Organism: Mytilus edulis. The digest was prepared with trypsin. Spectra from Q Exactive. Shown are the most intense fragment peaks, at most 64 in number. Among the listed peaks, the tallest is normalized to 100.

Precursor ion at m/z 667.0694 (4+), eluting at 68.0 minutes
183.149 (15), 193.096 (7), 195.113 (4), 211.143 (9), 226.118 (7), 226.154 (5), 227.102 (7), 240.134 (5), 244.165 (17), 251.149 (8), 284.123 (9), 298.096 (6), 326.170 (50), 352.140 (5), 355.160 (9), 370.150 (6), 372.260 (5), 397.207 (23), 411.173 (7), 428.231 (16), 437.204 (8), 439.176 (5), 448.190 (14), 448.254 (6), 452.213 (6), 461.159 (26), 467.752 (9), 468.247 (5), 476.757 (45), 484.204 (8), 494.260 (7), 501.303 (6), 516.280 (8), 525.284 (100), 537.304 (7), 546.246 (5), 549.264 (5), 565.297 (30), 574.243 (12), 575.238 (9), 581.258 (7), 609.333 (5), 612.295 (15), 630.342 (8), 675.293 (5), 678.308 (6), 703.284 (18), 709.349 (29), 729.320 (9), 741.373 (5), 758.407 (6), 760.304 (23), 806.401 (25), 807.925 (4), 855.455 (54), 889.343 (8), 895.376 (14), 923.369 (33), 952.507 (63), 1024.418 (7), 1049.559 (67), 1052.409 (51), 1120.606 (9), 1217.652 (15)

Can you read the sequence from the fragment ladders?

Precursor at m/z 667.0694 and 4+, hence neutral mass 2664.248 Da.

Reading from the C-terminal end, the y series starts at water plus a proton (19.018):
y2 244.165: +225.147 = a gap consistent with K + P
y3 372.260: +128.095 = K
y4 501.303: +129.043 = E
y5 630.342: +129.039 = E
y6 758.407: +128.065 = Q
y7 855.455: +97.048 = P
y8 952.507: +97.052 = P
y9 1049.559: +97.052 = P
y10 1120.606: +71.047 = A
y11 1217.652: +97.046 = P
Delta (MH+ - last y): 1447.60 = an unassigned stretch

The b ions, taken from the N-terminus, build up from a proton (1.007):
b(n) 461.159: +460.152 = an unassigned stretch
b(n) 574.243: +113.084 = L/I
b(n) 703.284: +129.041 = E
b(n) 760.304: +57.020 = G
b(n) 923.369: +163.065 = Y
b(n) 1052.409: +129.040 = E

b 1052.409 plus y 1217.652 differs from the neutral mass plus two protons by 396.20 = an unassigned stretch

These steps get as far as [gap 460.152]LEGYE[gap 396.20]PAPPPQEEK[gap 225.147], leaving the gaps open. Each L may be isoleucine.

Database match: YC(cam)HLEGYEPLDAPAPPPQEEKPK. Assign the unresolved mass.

460.152 = YC(cam)H (calculated 460.153)
396.20 = PLDA (calculated 396.201)
225.147 = PK (calculated 225.148)
Total: 2664.253 Da calculated, 2664.248 Da from the precursor.

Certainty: 99%
Ion assignments: 525.28: y9++; 1049.56: y9+; 952.51: y8+; 855.46: y7+; 1052.41: b8+; 326.17: int(PLD); 476.76: y8++; 923.37: b7+; 565.30: int(PLDAPA); 709.35: int(PPQEEK); 461.16: b3+; 760.30: b6+; 397.21: int(PLDA); 703.28: b5+; 244.17: y2+; 428.23: y7++; 1217.65: y11+; 612.30: int(PQEEK); 183.15: int(PL-CO); 895.38: a7+; 574.24: b4+; 284.12: int(DAP); 1120.61: y10+; 355.16: int(PQE); 575.24: b9++; 211.14: int(PL); 467.75: y8-H2O++; 630.34: y5+; 516.28: y9-H2O++; 484.20: int(PQEE); 251.15: int(HL); 227.10: int(EP); 226.12: int(PQ); 581.26: int(PPQEE); 494.26: int(PLDAP); 1024.42: a8+; 298.10: int(C(cam)H); 678.31: int(PPPQEE); 758.41: y6+; 452.21: int(PPQE); 501.30: y4+; 546.25: a4+; 468.25: y8-NH3++; 675.29: a5+; 609.33: y11++; 226.15: y2-H2O+; 240.13: int(APA); 549.26: int(PPPQE); 372.26: y3+; 741.37: y6-NH3+; 195.11: int(PP)